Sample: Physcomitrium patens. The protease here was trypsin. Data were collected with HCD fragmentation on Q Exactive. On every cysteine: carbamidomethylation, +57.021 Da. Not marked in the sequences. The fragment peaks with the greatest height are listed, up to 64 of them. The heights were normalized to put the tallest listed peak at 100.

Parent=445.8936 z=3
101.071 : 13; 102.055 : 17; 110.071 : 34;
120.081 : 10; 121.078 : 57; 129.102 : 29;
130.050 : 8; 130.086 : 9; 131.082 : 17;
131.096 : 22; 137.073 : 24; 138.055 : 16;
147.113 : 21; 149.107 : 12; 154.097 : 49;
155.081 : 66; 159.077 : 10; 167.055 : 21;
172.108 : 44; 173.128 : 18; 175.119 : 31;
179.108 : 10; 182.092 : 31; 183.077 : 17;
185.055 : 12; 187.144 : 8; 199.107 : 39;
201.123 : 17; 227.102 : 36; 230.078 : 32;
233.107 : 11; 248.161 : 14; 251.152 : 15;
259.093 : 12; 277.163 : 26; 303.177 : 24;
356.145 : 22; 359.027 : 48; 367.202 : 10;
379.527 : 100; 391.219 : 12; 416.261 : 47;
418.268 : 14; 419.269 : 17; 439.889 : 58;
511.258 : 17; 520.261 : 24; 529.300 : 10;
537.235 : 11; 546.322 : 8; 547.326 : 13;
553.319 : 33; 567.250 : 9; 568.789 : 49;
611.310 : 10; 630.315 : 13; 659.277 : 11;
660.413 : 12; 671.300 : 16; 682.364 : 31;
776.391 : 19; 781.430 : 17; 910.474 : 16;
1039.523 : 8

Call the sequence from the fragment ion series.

The neutral mass is 1334.659 Da for the 3+ precursor at m/z 445.8936.

y series, reading in from the C-terminus, initial value water plus a proton (19.018):
y1 175.119: +156.101 = R
y2 303.177: +128.058 = Q
y3 416.261: +113.084 = L/I
y4 553.319: +137.058 = H
y5 682.364: +129.045 = E
y6 781.430: +99.066 = V
y7 910.474: +129.044 = E
y8 1039.523: +129.049 = E
Step from the final y ion to the whole peptide (MH+): 296.14 = a stretch that the mass alone does not identify

That gives [gap 296.14]EEVEHLQR; these steps do not settle the rest. Any L could be I.

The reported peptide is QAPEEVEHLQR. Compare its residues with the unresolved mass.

QAP weighs 296.148, for the gap of 296.14.
Total: 1334.658 Da calculated, 1334.659 Da from the precursor.

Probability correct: 99%
Labelled peaks:
| m/z | ion |
|---|---|
| 101.071 | a(1) |
| 102.055 | E immonium |
| 110.071 | H immonium |
| 172.108 | a(2) |
| 175.119 | y(1) |
| 182.092 | b(2)-H2O |
| 183.077 | b(2)-NH3 |
| 277.163 | y(4)++ |
| 303.177 | y(2) |
| 356.145 | PEE internal |
| 379.527 | y(9)+++ |
| 391.219 | y(6)++ |
| 416.261 | y(3) |
| 439.889 | precursor-H2O+++ |
| 511.258 | y(8)-H2O++ |
| 520.261 | y(8)++ |
| 537.235 | b(5)-H2O |
| 553.319 | y(4) |
| 568.789 | y(9)++ |
| 682.364 | y(5) |
| 781.430 | y(6) |
| 910.474 | y(7) |
| 1039.523 | y(8) |